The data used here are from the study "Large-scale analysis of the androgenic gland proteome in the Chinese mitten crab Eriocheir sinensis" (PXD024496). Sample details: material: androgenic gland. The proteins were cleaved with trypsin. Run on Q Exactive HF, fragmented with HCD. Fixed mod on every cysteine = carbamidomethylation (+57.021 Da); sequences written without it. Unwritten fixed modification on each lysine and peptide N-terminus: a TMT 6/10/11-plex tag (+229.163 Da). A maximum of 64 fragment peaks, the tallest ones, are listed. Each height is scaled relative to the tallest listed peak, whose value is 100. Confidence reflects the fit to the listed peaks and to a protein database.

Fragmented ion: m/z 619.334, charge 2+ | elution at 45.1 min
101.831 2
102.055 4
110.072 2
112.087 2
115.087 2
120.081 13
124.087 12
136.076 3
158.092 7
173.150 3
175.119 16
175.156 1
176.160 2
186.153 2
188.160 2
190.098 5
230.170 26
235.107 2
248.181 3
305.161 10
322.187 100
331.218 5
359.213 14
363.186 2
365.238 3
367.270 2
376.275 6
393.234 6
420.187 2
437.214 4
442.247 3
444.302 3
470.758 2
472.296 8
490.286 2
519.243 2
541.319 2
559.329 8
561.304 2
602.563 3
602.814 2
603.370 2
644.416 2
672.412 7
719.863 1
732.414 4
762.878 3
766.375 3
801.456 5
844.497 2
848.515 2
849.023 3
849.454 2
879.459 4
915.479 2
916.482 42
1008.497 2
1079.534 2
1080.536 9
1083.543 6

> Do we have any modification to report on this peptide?
Modifications to report: none.

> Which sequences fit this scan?
EISLEDFR (confidence 99%)

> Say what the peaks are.
| m/z | ion |
|---|---|
| 102.06 | Imm-E |
| 112.09 | Imm-R-NH3 |
| 120.08 | Imm-F |
| 158.09 | y1-NH3 |
| 175.12 | y1 |
| 230.17 | cleaved tag |
| 305.16 | y2-NH3 |
| 322.19 | y2 |
| 331.22 | a1 |
| 359.21 | b1 |
| 420.19 | y3-NH3 |
| 437.21 | y3 |
| 444.30 | a2 |
| 472.30 | b2 |
| 541.32 | b3-H2O |
| 559.33 | b3 |
| 644.42 | a4 |
| 672.41 | b4 |
| 766.38 | y6 |
| 801.46 | b5 |
| 879.46 | y7 |
| 916.48 | b6 |

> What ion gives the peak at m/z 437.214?
m/z 437.214 is identified as y3, representing the last 3 residues (DFR), charge 1+.

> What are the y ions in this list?
y1, y2, y3, y6 and y7.